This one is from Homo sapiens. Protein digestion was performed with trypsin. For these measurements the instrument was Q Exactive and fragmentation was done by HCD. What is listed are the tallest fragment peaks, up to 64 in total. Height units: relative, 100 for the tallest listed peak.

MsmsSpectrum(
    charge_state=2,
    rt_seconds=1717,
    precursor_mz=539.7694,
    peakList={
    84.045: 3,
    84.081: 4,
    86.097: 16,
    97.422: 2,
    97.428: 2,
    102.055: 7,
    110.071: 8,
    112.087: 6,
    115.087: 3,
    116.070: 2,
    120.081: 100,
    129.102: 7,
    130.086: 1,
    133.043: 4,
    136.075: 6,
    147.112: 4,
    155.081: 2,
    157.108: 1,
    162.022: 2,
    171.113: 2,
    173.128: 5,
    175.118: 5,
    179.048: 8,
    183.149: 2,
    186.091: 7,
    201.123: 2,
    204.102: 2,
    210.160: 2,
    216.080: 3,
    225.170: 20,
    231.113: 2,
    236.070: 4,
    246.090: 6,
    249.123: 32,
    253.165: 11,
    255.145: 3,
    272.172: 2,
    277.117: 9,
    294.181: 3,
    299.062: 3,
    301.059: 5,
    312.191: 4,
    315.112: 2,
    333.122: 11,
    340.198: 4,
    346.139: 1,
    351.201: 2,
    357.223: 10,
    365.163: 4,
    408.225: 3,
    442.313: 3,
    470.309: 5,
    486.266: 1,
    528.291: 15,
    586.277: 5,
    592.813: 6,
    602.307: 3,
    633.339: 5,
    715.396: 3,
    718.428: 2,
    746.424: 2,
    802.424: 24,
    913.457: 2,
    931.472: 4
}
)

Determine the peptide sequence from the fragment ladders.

Taking the precursor at m/z 539.7694 with its charge of 2+, we get a neutral mass of 1077.524 Da.

y ladder (C-terminus first), start = water + proton (19.018):
y1 179.048: +160.030 = C(+57.02)
y2 236.070: +57.022 = G
y3 333.122: +97.052 = P
y5 602.307: +269.185 = possibly L/I + R
y6 715.396: +113.089 = L/I
y7 802.424: +87.028 = S
y8 931.472: +129.048 = E
Final y -> MH+: 147.06 = F

For the b series, read from the N-terminus and start from a proton (1.007):
b2 277.117: +276.110 = possibly E + F
b(n) 633.339: +356.222 = a stretch that the mass alone does not identify
b(n) 746.424: +113.085 = L/I
What remains between the final b ion and the whole peptide (MH+, less water)? 314.10 = a stretch that the mass alone does not identify

Given the precursor mass, the b ion at 633.339 and the y ion at 602.307 break bonds that are 156.11 apart: R

The matching peptide is FESIRLPGC[+57.0215]; 1077.528 Da is its calculated mass. The masses do not tell L from I, so that choice is not read from the ladders.

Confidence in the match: 99%
Peak labels: y1 at 179.048 | y2 at 236.070 | y3 at 333.122 | y5 at 602.307 | y6 at 715.396 | y7 at 802.424 | y8 at 931.472 | b2 at 277.117 | b5 at 633.339 | b6 at 746.424 | y3-H2O at 315.112 | y8-H2O at 913.457 | b3-H2O at 346.139 | a2 at 249.123 | a6 at 718.428 | int(PG) at 155.081 | int(SI-CO) at 173.128 | int(SI) at 201.123 | int(SIR) at 357.223 | int(SIRL) at 470.309 | int(ESIR) at 486.266 | imm(E-H2O) at 84.045 | imm(L/I) at 86.097 | imm(E) at 102.055 | imm(R-NH3) at 112.087 | imm(F) at 120.081 | imm(C(cam)) at 133.043